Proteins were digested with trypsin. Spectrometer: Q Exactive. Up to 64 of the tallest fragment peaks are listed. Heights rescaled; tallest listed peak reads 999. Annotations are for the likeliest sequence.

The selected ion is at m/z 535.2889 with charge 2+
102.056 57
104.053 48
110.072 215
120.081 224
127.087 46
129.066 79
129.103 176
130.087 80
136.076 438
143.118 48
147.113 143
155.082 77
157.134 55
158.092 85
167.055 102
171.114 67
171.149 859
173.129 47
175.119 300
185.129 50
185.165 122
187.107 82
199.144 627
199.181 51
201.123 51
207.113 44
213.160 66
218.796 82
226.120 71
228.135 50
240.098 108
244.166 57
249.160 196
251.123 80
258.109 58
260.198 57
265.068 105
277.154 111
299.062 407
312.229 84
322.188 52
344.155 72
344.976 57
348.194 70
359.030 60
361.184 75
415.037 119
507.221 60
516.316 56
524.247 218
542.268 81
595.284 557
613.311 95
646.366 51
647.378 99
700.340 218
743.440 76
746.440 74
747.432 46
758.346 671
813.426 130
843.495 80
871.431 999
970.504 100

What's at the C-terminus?
That is arginine (R).

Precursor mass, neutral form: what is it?
The neutral mass is 1068.563 Da, from (m/z − 1.00728) × 2.

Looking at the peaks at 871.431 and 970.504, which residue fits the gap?
Measured gap 99.073 versus residue mass 99.068: a match to valine (V).

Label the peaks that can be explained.
- y1+, 175.119
- y3+, 361.184
- y4+, 524.247
- y5+, 595.284
- y6+, 758.346
- y7+, 871.431
- y8+, 970.504
- b2+, 199.144
- b3+, 312.229
- y1-NH3+, 158.092
- y3-NH3+, 344.155
- y4-NH3+, 507.221
- a2+, 171.149
- internal VL-CO, 185.165
- internal VL, 213.160
- internal LY-CO, 249.160
- internal LY, 277.154
- internal LYA, 348.194
- immonium E, 102.056
- immonium Y, 136.076

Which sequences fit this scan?
VVLYAYGER (very strong)

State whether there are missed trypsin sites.
No.

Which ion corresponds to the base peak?
At m/z 871.431 the ion is y7+, which denotes the last 7 residues (LYAYGER), charge 1+.

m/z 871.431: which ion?
m/z 871.431 is due to y7+, that is, the last 7 residues (LYAYGER), charge 1+.